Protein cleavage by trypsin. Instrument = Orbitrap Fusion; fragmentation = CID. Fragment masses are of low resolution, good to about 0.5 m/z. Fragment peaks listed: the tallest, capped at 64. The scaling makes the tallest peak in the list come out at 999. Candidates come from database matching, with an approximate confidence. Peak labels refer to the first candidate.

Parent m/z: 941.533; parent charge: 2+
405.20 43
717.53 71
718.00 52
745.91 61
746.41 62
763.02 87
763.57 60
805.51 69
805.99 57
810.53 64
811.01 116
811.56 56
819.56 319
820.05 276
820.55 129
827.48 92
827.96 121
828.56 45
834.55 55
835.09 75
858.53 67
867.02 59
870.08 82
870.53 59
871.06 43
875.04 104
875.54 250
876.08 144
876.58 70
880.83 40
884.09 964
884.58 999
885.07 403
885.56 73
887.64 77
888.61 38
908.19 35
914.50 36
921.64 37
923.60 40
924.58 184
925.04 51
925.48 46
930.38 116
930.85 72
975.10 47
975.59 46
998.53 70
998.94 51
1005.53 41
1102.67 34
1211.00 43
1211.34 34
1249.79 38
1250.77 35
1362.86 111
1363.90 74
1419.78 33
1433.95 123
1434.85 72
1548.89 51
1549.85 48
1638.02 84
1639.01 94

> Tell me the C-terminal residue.
Residue: proline (P).

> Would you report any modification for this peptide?
Yes. Reportable: an iTRAQ 8-plex tag on K2.

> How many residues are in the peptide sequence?
Length: 14 residues.

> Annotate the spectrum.
819.56 [b12++], 870.53 [b5-NH3+], 875.04 [b13-H2O++], 876.08 [y13-H2O++], 884.09 [b13++], 887.64 [b5+], 888.61 [b5+ isotope], 1102.67 [b7+], 1249.79 [b8+], 1250.77 [b8+ isotope], 1362.86 [b9+], 1363.90 [b9+ isotope], 1433.95 [b10+], 1434.85 [b10+ isotope], 1638.02 [b12+], 1639.01 [b12+ isotope]

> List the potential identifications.
LK[+304.2054]EIVTNFLAGFEP
Conf.: 99%